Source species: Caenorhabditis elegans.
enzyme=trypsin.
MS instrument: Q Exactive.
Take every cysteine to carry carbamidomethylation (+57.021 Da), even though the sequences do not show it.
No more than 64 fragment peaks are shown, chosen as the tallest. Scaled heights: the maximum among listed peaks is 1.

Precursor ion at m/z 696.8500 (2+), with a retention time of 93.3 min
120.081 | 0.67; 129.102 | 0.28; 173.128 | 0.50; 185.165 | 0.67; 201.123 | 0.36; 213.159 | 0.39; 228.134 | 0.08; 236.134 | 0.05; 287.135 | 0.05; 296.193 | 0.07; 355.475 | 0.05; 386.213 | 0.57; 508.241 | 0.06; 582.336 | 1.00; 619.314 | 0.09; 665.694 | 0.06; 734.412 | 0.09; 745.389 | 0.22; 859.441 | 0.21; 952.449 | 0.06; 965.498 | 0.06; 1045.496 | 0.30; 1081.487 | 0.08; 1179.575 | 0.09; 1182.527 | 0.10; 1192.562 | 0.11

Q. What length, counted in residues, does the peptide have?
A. Its length is 12 residues.

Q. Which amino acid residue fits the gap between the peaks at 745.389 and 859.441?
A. The residue mass of asparagine (N) is 114.043, which matches the gap of 114.052.

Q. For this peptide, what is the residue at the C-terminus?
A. R, that is, arginine.

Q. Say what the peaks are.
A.
y3 386.213
y5 582.336
y6 745.389
y7 859.441
y9 1045.496
y10 1192.562
b2 201.123
a2 173.128
imm(F) 120.081

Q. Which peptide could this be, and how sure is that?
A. SLFGENYPVPNR
Chance of being right: 0.99
Competing matches: none found